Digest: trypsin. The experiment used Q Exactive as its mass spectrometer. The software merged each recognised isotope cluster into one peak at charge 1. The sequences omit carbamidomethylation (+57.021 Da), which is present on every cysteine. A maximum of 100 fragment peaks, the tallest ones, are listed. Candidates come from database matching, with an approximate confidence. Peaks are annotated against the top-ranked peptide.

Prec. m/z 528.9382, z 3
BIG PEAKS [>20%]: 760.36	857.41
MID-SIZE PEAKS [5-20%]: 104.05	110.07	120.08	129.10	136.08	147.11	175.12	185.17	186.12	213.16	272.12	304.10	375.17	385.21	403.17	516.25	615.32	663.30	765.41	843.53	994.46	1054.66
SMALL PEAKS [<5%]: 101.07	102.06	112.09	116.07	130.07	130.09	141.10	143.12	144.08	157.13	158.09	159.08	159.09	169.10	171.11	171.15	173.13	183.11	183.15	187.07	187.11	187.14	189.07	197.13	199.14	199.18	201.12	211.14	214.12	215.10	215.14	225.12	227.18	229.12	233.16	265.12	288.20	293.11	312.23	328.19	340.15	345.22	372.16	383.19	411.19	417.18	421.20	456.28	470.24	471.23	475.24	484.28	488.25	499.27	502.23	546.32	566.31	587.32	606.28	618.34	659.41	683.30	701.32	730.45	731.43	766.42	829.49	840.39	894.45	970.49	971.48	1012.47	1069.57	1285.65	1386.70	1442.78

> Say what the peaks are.
* 175.12 = y1 +R
* 475.24 = y3 +YH
* 606.28 = y4 +M
* 663.30 = y5 +G
* 760.36 = y6 +P
* 857.41 = y7 +P
* 970.49 = y8 +L
* 1069.57 = y9 +V
* 189.07 = b2 +MG
* 304.10 = b3 +D
* 403.17 = b4 +V
* 516.25 = b5 +I
* 615.32 = b6 +V
* 158.09 = y1-NH3
* 840.39 = y7-NH3
* 375.17 = a4
* 488.25 = a5
* 587.32 = a6
* 183.15 = int LP-CO
* 185.17 = int VI-CO
* 187.11 = int DV-CO
* 211.14 = int LP
* 213.16 = int VI
* 215.10 = int DV
* 272.12 = int GDV
* 312.23 = int VIV
* 328.19 = int DVI
* 385.21 = int GDVI
* 683.30 = int PPGMYH
* 104.05 = imm(M)
* 110.07 = imm(H)
* 112.09 = imm(R-NH3)
* 136.08 = imm(Y)

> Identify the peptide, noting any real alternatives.
#1 MGDVIVLPPGMYHR, 0.99

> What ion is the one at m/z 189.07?
Peak at m/z 189.07, assigned b2: the first 2 residues (MG), charge 1+.

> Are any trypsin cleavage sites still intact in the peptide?
Count: 0.

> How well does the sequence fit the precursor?
m/z calculated: 528.9390. Resulting error: -1.6 ppm.